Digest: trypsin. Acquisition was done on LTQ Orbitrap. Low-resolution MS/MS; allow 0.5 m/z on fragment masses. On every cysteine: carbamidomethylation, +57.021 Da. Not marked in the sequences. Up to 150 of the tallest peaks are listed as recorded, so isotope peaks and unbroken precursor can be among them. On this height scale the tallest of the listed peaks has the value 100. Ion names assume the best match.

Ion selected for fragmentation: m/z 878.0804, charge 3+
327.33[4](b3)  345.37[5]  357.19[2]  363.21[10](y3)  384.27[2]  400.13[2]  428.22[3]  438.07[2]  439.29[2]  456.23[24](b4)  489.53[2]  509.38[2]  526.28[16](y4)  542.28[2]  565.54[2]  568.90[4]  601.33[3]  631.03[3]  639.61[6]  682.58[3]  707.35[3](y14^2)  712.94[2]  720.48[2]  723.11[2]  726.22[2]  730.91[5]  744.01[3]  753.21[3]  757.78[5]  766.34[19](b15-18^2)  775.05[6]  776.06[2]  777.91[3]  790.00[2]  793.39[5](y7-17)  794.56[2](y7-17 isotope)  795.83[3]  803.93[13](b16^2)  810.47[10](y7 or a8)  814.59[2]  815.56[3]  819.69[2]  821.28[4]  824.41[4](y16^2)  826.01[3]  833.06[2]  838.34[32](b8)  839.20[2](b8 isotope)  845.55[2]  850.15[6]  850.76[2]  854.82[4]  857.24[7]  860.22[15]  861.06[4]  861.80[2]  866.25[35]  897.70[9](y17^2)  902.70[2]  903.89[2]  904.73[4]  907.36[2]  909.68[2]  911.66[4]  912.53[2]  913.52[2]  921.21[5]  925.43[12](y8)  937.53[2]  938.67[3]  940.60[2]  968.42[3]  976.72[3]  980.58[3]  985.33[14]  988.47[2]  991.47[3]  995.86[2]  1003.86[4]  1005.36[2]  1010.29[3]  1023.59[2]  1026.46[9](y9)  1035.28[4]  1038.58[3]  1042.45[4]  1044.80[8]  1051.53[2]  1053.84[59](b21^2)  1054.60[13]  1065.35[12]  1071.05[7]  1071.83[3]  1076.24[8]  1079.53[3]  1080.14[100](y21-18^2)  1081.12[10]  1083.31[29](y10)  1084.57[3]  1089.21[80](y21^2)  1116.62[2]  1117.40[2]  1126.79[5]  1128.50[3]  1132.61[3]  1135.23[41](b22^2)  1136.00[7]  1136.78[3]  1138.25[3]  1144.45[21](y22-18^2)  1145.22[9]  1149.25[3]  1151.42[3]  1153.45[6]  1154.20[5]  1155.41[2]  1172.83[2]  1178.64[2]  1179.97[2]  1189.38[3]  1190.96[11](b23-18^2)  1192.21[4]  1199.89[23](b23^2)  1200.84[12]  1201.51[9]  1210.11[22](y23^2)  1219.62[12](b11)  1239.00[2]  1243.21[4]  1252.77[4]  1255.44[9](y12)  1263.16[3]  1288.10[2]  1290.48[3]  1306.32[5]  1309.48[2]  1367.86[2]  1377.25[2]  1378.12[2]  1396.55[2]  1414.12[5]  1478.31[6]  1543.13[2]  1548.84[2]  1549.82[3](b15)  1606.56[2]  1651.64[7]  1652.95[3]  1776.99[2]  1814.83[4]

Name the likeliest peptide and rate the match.
VNLEPEGVFSFSATAGTDGNLYESK, 99%

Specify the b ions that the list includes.
b3, b4, b8, b11, b15, b16, b21, b22 and b23.

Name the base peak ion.
It is y21-18^2 at m/z 1080.14: the last 21 residues (PEGVFSFSATAGTDGNLYESK), charge 2+ after loss of water.

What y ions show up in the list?
y3, y4, y8, y9, y10, y12, y14, y16, y17, y21 and y23.